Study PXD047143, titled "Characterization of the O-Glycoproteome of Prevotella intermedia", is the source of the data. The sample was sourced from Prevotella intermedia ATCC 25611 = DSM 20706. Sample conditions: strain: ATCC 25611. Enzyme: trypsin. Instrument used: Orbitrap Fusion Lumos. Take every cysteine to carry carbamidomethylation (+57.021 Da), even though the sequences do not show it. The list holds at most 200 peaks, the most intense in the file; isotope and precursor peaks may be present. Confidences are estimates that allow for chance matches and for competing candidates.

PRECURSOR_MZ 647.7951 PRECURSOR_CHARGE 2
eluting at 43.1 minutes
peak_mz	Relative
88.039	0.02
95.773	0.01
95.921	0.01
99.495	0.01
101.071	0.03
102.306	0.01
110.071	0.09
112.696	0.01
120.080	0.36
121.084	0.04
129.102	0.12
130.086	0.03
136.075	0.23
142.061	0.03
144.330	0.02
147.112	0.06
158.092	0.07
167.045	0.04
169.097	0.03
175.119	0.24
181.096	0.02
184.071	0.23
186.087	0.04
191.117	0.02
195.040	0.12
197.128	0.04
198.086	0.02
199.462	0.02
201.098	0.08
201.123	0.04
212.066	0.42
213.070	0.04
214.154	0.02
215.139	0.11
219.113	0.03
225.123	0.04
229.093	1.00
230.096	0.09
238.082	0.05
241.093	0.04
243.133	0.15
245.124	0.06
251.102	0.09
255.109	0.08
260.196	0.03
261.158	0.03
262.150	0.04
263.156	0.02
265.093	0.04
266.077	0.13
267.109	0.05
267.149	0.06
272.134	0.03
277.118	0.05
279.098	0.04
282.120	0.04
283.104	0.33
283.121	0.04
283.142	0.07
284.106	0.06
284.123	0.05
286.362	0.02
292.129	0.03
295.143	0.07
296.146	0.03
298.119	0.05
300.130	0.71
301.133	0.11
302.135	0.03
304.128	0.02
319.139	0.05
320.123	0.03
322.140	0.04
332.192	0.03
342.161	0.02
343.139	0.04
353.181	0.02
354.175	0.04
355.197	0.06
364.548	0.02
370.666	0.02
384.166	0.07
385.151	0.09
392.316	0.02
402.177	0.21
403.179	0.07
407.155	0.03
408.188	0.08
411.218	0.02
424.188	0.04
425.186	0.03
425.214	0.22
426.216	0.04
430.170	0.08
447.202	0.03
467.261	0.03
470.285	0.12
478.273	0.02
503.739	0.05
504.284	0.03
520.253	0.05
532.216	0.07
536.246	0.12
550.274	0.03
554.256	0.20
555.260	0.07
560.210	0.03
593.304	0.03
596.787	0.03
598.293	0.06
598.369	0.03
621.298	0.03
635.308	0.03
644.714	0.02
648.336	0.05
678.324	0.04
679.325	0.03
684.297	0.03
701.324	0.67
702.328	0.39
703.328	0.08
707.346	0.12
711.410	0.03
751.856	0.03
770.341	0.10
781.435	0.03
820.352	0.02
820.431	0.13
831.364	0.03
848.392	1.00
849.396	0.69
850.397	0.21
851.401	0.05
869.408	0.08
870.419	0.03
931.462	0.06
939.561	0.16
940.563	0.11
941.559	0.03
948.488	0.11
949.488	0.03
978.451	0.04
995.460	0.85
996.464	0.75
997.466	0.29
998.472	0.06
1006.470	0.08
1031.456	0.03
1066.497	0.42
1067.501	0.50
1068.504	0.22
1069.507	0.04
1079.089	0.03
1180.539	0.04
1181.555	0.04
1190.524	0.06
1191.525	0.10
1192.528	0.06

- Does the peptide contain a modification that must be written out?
  No, none to report.

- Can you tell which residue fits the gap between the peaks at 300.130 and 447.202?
  Delta = 147.072; match: phenylalanine (F) (residue mass 147.068).

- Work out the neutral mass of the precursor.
  1293.576 Da, i.e. (m/z − 1.00728) × 2.

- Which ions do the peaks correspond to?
  175.119 (y1 +R); 262.150 (y2 +S); 425.214 (y3 +Y); 554.256 (y4 +E); 701.324 (y5 +F); 848.392 (y6 +F); 995.460 (y7 +F); 1066.497 (y8 +A); 1180.539 (y9 +N); 229.093 (b2 +NN); 300.130 (b3 +A); 447.202 (b4 +F); 158.092 (y1-NH3); 245.124 (y2-NH3); 408.188 (y3-NH3); 536.246 (y4-H2O); 684.297 (y5-NH3); 342.161 (y5-H2O++); 831.364 (y6-NH3); 212.066 (b2-NH3); 282.120 (b3-H2O); 283.104 (b3-NH3); 430.170 (b4-NH3); 201.098 (a2); 272.134 (a3); 186.087 (internal NA); 191.117 (internal AF-CO); 219.113 (internal AF); 251.102 (internal YS); 267.149 (internal FF-CO); 277.118 (internal FE); 295.143 (internal FF); 424.188 (internal FFE); 120.080 (immonium F); 136.075 (immonium Y); 121.084 (immonium F isotope); 213.070 (b2-NH3 isotope); 230.096 (b2 isotope); 284.106 (b3-NH3 isotope); 296.146 (internal FF isotope); 301.133 (b3 isotope); 302.135 (b3 2nd isotope); 426.216 (y3 isotope); 555.260 (y4 isotope); 702.328 (y5 isotope); 703.328 (y5 2nd isotope); 849.396 (y6 isotope); 850.397 (y6 2nd isotope); 851.401 (y6 3rd isotope); 996.464 (y7 isotope); 997.466 (y7 2nd isotope); 998.472 (y7 3rd isotope); 1067.501 (y8 isotope); 1068.504 (y8 2nd isotope); 1069.507 (y8 3rd isotope)

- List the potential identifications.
  NNAFFFEYSR
Confidence: 0.99

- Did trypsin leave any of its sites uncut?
  Zero.

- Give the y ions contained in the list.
  y1, y2, y3, y4, y5, y6, y7, y8 and y9.